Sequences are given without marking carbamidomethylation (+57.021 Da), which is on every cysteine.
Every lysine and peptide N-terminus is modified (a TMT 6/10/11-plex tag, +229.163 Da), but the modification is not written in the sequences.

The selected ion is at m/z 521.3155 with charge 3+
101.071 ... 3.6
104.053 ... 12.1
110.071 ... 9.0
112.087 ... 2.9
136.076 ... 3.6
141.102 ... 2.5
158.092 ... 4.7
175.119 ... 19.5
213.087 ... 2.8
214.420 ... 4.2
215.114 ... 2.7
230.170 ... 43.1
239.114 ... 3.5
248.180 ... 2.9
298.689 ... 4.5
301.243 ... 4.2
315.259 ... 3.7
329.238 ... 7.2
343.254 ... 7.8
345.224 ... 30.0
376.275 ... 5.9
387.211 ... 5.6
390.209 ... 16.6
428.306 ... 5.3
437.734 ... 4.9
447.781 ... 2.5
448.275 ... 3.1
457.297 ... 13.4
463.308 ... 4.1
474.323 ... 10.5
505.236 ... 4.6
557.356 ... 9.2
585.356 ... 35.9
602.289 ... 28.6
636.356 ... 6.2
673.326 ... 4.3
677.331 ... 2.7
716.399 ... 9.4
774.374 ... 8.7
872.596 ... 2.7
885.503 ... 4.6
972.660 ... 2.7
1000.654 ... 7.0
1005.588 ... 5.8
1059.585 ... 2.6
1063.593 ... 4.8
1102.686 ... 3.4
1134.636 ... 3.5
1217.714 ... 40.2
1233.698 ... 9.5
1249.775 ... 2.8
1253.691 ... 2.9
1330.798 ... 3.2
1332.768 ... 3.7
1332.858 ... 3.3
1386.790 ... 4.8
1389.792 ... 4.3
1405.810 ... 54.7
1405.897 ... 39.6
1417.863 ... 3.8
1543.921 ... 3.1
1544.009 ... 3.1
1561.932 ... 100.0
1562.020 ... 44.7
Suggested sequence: VVESTKDLGR
ID confidence: almost certain, 99%
Elemental formula: C62[13C]8H122N16[15N]2O21
Monoisotopic mass: 1560.9241 Da
Mass error: +0.4 ppm
Bond coverage: 7 of 9
Species: Homo sapiens
Precursor neutral mass: 1560.925 Da
Order not shown by the fragments: S4-K6
Labelled peaks: 175.119 -> y1, 345.224 -> y3, 1005.588 -> y7, 1134.636 -> y8, 1233.698 -> y9, 329.238 -> b1, 428.306 -> b2, 1102.686 -> b6, 1217.714 -> b7, 1330.798 -> b8, 158.092 -> y1-NH3, 215.114 -> y2-NH3, 301.243 -> a1, 1561.932 -> prec, 112.087 -> imm(R-NH3), 230.170 -> tag ion

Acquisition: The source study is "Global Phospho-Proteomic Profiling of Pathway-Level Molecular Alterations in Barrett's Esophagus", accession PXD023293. In terms of species, the sample is from Homo sapiens. Pilot study mapping proteome and phosphoproteome changes in Barrett's esophagus lesions versus paired adjacent normal squamous tissue and biopsies from non-Barrett's patients. Two cohorts of ten biopsies each (discovery, deeply fractionated; validation, shallow) were TMT-multiplexed, with phosphopeptide enrichment. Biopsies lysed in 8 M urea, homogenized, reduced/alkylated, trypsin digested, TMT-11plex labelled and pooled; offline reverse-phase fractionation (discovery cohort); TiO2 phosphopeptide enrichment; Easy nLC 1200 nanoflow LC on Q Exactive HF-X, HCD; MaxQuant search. Conditions of this sample: material: esophageal biopsy; multiplexed: Barrett's esophagus, paired adjacent normal and non-Barrett's control biopsies. Proteolysis: trypsin. The experiment used Q Exactive HF-X as its mass spectrometer. Where isotope peaks gave a fragment's charge, it was converted to its singly charged m/z.